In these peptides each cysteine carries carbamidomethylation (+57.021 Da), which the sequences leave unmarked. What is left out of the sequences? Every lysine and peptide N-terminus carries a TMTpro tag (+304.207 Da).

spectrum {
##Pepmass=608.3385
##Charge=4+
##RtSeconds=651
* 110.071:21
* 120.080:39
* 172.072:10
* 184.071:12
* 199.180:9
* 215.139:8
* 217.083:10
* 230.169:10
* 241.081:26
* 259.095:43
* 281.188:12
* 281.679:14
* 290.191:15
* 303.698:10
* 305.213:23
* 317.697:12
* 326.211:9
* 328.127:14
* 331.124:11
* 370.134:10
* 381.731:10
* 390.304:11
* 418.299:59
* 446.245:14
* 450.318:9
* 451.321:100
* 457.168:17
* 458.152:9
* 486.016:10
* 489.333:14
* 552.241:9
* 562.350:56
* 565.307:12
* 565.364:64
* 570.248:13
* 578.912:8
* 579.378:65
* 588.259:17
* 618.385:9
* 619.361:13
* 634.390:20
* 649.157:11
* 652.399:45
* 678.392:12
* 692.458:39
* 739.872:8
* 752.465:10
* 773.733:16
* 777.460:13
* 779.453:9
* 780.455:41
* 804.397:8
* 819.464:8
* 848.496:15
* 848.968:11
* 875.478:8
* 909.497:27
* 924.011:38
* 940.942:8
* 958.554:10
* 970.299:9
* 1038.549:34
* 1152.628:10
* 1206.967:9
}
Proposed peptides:
1. LFSQEELSGNSELIQK, 99%
PTMs: only the fixed ones
Chemical formula: C95[13C]14H178N22[15N]4O35
Monoisotopic mass: 2429.3299 Da
Precursor error: -2.1 ppm
Backbone bonds with an ion: 9 of 15
Organism: Homo sapiens
Observed mass: 2429.325 Da
Residues the ladder does not order: L7-L13
Peak annotations: immonium F 120.080, int(GN) 172.072, int(SE) 217.083, y2-NH3++ 281.679, y2++ 290.191, tag ion 305.213, int(NSE) 331.124, a1 390.304, b1 418.299, y1 451.321, y2-NH3 562.350, b2 565.364, y2 579.378, b3-H2O 634.390, b3 652.399, y3 692.458, a4 752.465, b4 780.455, b5 909.497, b6 1038.549

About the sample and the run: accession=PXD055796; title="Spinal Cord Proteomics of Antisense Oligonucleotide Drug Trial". Sample species: Homo sapiens. Cleavage enzyme: trypsin. Data were collected with HCD fragmentation on Orbitrap Astral.